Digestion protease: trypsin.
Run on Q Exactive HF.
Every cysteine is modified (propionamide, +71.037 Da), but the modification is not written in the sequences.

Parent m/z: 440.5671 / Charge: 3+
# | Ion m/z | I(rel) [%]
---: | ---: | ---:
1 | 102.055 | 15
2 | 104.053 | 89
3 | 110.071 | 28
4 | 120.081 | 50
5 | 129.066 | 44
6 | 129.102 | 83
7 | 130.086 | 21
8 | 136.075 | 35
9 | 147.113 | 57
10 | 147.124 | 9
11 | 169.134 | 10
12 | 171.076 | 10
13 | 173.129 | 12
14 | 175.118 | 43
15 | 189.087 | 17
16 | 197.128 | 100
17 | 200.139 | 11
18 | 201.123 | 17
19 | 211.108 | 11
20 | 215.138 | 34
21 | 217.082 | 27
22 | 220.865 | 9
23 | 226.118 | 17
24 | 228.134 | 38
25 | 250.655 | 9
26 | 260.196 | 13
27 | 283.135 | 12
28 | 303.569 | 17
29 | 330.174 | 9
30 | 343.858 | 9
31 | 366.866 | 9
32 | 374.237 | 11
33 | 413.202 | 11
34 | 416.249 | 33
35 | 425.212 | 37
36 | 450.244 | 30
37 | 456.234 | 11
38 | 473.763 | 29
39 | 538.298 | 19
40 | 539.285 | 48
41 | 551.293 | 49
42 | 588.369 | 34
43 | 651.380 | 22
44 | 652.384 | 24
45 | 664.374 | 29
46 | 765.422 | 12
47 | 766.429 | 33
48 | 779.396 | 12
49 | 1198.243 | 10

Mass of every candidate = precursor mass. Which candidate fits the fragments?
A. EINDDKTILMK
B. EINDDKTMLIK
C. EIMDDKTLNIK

The peptide is EIMDDKTLNIK (C). The b and y ions that match come to 2 for A, 3 for B and 7 for C.

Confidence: 99%
Fragment annotation:
a1: 102.055
immonium M: 104.053
y1-H2O: 129.102
y1-NH3: 130.086
y1: 147.113
a2: 215.138
y2: 260.196
y3: 374.237
y7²⁺: 416.249
y8²⁺: 473.763
y9²⁺: 539.285
y5: 588.369